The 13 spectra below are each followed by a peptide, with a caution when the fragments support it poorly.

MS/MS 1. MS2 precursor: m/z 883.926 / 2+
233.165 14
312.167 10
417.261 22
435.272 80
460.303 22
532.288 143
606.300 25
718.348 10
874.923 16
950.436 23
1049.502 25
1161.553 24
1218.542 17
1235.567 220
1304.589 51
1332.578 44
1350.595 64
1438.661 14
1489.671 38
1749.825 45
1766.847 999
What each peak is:
y5 606.300
y8 950.436
y9 1049.502
y11 1235.567
y12 1350.595
b3 417.261
b4 532.288
b6 718.348
b10 1161.553
b12 1438.661
y3-NH3 312.167
y11-NH3 1218.542
y12-H2O 1332.578
y13-NH3 1489.671
a2 233.165
precursor-H2O++ 874.923
precursor 1766.847
Top hit: IFRN(deam)GEVSQEYNGPR (90%)
Source protein: Protein disulfide-isomerase (LOC113501793, A0A7E5WEJ6)
Observed mass: 1765.837 Da
Stretches of unproven order: I1-R3, G5-E6, S8-E10, Y11-N12, G13-R15

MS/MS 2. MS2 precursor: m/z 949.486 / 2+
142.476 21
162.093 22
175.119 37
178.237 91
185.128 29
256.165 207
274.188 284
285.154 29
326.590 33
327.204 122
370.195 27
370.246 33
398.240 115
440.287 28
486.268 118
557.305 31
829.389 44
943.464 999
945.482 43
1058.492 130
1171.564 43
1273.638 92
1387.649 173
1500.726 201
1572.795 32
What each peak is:
y1 175.119
y2 274.188
y4 486.268
y5 557.305
y8 943.464
y9 1058.492
y10 1171.564
y12 1387.649
y13 1500.726
b3 256.165
b4 327.204
b5 398.240
y7-NH3 829.389
a5 370.246
internal-AL 185.128
Top hit: AALAALDTLDPW(diox)AAPDVR (85%); another sequence or form (15%)
Source protein: Cell division cycle protein 16 homolog (LOC113493433, A0A7E5VG12)
Observed mass: 1896.957 Da
Stretches of unproven order: A1-L3, D7-T8, P11-A13, P15-D16

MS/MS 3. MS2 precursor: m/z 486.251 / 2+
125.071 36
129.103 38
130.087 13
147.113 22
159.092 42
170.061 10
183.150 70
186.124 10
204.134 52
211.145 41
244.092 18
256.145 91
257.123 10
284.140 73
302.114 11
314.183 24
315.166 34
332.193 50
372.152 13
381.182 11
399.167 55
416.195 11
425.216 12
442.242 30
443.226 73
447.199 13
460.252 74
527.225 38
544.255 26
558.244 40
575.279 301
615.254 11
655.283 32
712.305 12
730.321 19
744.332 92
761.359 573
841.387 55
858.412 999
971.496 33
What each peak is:
y1 147.113
y2 204.134
y3 332.193
y4 460.252
y5 575.279
y6 761.359
y6++ 381.182
y7 858.412
b2 211.145
y1-H2O 129.103
y1-NH3 130.087
y2-H2O 186.124
y3-H2O 314.183
y3-NH3 315.166
y4-H2O 442.242
y4-NH3 443.226
y6-NH3 744.332
y7-NH3 841.387
a2 183.150
precursor 971.496
internal-DQ 244.092
internal-PW-CO 256.145
internal-QQ 257.123
internal-PW 284.140
internal-WD 302.114
internal-DQQ 372.152
internal-PWD 399.167
internal-PWDQ 527.225
internal-PWDQQ 655.283
internal-PWDQQG 712.305
imm W 159.092
Top hit: LPWDQQGK (99%)
Observed mass: 970.487 Da
Stretches of unproven order: none

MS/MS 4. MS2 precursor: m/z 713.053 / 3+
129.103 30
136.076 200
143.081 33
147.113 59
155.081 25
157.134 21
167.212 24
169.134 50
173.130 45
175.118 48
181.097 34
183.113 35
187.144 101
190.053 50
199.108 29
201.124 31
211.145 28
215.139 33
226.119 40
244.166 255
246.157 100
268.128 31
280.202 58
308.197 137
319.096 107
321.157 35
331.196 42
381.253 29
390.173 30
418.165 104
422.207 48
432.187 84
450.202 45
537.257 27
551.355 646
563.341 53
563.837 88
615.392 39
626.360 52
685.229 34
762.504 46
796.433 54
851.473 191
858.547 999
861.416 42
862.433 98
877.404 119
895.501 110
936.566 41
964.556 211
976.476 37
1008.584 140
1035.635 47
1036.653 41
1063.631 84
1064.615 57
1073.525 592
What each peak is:
y1 175.118
y2 246.157
y3++ 181.097
y9 877.404
y10 976.476
y11 1073.525
y11++ 537.257
b6 626.360
b9 851.473
b10 964.556
b11 1063.631
y17-H2O++ 796.433
a10 936.566
a11 1035.635
internal-PGA 226.119
internal-ALVP 381.253
Top hit: RLADAVPGALVPVGATEASDAR at M+1 (90%)
Source protein: Protein split ends isoform X1 (LOC113492996, A0A7E5VE49)
Observed mass: 2136.137 Da (M+1 peak)
Stretches of unproven order: R1-V6, P7-A9, G14-S19

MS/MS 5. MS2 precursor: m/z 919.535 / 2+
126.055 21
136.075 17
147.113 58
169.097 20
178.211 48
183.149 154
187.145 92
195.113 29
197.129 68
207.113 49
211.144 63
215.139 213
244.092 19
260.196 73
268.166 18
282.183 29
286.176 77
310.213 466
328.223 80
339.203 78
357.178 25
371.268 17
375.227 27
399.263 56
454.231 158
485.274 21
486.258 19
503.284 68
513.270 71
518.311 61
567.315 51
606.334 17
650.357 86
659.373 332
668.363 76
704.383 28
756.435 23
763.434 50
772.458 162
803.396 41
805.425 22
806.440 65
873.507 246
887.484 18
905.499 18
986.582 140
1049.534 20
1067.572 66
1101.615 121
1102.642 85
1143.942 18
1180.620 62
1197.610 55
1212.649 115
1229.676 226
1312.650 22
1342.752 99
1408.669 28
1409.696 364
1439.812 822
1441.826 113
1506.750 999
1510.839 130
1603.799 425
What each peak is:
y1 147.113
y2 260.196
y7 772.458
y8 873.507
y11 1229.676
y12 1342.752
y13 1439.812
y14 1510.839
b2 215.139
b3 328.223
b4 399.263
y9-H2O++ 485.274
y11-NH3 1212.649
y11-H2O++ 606.334
b2-H2O 197.129
b3-H2O 310.213
a2 187.145
a4 371.268
internal-AP 169.097
internal-PL-CO 183.149
internal-PL 211.144
internal-EN 244.092
internal-IAP 282.183
internal-LEN 357.178
internal-PLLEN 567.315
internal-PLLENT 668.363
Top hit: TLIAPLLENTTGEKPLK (98%)
Observed mass: 1837.055 Da
Stretches of unproven order: T1-L2, L7-N9, T11-P15

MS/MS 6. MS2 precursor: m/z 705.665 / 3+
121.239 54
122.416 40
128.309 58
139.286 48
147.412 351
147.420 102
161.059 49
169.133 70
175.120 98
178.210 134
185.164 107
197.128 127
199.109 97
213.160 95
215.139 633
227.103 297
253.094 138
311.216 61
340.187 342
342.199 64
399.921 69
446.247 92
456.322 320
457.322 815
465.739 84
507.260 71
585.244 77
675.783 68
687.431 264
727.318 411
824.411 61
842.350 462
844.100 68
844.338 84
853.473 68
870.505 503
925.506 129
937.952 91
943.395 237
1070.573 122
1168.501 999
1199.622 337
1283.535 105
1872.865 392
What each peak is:
y1 175.120
y5 727.318
y6 842.350
y7 943.395
y9 1168.501
y10 1283.535
y15 1872.865
b3 340.187
a2 215.139
internal-PE-CO 199.109
internal-PE 227.103
internal-HD 253.094
Top hit: EIPEIIHDPQTN(deam)C(cam)TYQR (99%)
Observed mass: 2113.973 Da
Stretches of unproven order: E1-I2, E4-H7, P9-Q10, C13-Q16

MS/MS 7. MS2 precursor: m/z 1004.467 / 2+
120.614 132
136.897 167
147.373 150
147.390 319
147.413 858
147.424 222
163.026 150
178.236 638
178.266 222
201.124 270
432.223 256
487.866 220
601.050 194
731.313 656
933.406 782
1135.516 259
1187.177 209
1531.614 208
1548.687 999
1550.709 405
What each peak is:
y3 432.223
y7 933.406
y9 1135.516
y13 1548.687
b2 201.124
y5-H2O 731.313
Top hit: TVSATPTSQTTPSW(ox)DQER (30%); TVSATPTSQTTP(ox)SWDQER (5%); another sequence or form (65%)
The peaks do not settle the modification site.
Observed mass: 2006.919 Da

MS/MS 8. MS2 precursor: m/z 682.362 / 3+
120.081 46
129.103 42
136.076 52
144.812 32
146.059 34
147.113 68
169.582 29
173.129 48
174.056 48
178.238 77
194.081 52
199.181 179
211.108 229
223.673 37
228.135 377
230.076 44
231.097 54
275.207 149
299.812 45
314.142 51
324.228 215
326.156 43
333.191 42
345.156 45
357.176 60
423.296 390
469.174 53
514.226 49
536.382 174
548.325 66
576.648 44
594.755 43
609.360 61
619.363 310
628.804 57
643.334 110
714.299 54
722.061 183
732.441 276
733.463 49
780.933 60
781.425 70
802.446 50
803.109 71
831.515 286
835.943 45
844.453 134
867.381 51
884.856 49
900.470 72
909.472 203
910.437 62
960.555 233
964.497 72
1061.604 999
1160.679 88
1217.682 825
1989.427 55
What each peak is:
y1 147.113
y2 275.207
y4 548.325
y5 619.363
y6 732.441
y7 831.515
y8 960.555
y9 1061.604
y10 1160.679
y11 1217.682
y11++ 609.360
y17++ 844.453
b2 228.135
b3 357.176
b8 714.299
y1-H2O 129.103
y17-NH3++ 835.943
y18-NH3++ 900.470
y19-NH3++ 964.497
b2-NH3 211.108
b10-NH3 867.381
internal-GGD 230.076
internal-TE 231.097
Top hit: VQEGAGGDLGVTEVLAC(cam)IKK at M+1 (99%)
Source protein: Dymeclin (LOC113504330, A0A7E5WPX8)
Observed mass: 2044.064 Da (M+1 peak)
Stretches of unproven order: V1-Q2, G4-D8, C17-I18

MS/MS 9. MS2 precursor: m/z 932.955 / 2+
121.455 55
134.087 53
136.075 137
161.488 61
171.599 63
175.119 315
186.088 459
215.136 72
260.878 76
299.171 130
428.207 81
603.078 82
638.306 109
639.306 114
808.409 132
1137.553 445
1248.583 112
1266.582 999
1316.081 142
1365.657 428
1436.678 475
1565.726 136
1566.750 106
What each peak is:
y1 175.119
y4 638.306
y6 808.409
y9 1137.553
y10 1266.582
y11 1365.657
y12 1436.678
y13 1565.726
b2 186.088
b3 299.171
b4 428.207
y10-H2O 1248.583
imm Y 136.075
y4 13C 639.306
Top hit: ANIEAVESNQGIYNWR at M+1 (99%)
Source protein: RNA helicase (LOC113496546, A0A7E5VTD7)
Observed mass: 1863.895 Da (M+1 peak)
Stretches of unproven order: A1-N2, S8-Q10, G11-I12, Y13-W15

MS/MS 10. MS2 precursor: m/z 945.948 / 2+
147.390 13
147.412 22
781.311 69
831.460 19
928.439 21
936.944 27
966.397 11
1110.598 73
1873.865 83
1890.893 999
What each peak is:
y11 1110.598
b8 781.311
b10 966.397
precursor-H2O++ 936.944
precursor 1890.893
Top hit: NANVTSGDGQPPEVAGLSR plus a sodium ion in place of a proton (+21.982 Da), site not determined (40%); another sequence or form (60%)
Observed mass: 1889.881 Da

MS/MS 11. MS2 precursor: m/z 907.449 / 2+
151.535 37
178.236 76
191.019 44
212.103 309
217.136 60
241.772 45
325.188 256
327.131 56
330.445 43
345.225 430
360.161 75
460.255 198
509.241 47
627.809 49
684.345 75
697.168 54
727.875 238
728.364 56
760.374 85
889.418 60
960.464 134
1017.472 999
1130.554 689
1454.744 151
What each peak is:
y3 345.225
y4 460.255
y6 760.374
y7 889.418
y8 960.464
y9 1017.472
y9++ 509.241
y10 1130.554
y13 1454.744
y13++ 727.875
b3 360.161
b6 684.345
a2 217.136
internal-PN 212.103
internal-PNI 325.188
internal-DPN 327.131
Top hit: IMDPNIIGAEHYN(deam)VAR (99%)
Observed mass: 1812.883 Da
Stretches of unproven order: I1-D3, P4-I6, H11-Y12, V14-R16

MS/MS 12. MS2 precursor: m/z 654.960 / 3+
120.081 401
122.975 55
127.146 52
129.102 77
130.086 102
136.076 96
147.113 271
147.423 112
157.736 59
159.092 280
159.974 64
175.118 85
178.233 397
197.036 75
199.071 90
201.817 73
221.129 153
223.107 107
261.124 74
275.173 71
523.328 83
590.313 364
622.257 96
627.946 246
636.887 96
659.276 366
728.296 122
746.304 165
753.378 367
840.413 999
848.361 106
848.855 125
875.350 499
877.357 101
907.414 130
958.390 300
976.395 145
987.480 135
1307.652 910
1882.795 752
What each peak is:
y1 147.113
y2 275.173
y5 590.313
y6 753.378
y7 840.413
y8 987.480
b6 659.276
b7 746.304
b8 875.350
b9 976.395
y1-H2O 129.102
y1-NH3 130.086
b7-H2O 728.296
b9-H2O 958.390
imm F 120.081
imm Y 136.076
Top hit: SRGN(deam)NESETFSYSDLQK (55%); SRGNN(deam)ESETFSYSDLQK (40%)
The peaks do not settle the modification site.
Source protein: Nuclear pore protein (LOC113493212, A0A7E5VEY7)
Observed mass: 1961.858 Da

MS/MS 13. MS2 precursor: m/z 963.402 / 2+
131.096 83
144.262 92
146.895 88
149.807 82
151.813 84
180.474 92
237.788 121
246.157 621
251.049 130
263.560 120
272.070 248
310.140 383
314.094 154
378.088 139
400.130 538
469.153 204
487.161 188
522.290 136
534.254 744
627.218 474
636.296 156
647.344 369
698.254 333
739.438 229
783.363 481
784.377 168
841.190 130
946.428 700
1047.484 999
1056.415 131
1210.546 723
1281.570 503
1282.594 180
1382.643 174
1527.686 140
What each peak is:
y2 246.157
y6 636.296
y7 783.363
y8 946.428
y9 1047.484
y10 1210.546
y11 1281.570
b2 272.070
b3 400.130
b4 487.161
b4-H2O 469.153
b6-H2O 627.218
b7-H2O 698.254
Top hit: C(cam)Q(-nh3)QSGTAYTYFTSSDAR (55%); C(cam)QQ(-nh3)SGTAYTYFTSSDAR (15%); another sequence or form (30%)
The peaks do not settle the modification site.
Observed mass: 1924.789 Da

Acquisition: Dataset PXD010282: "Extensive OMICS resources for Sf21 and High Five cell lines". Organisms in this study: Spodoptera frugiperda and Trichoplusia ni. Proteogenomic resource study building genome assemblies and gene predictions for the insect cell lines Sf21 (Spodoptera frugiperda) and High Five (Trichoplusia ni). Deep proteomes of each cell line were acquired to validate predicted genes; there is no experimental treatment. Peptides were generated by digestion with trypsin. Fragment peaks have been charge-reduced to 1+ wherever their charge could be determined.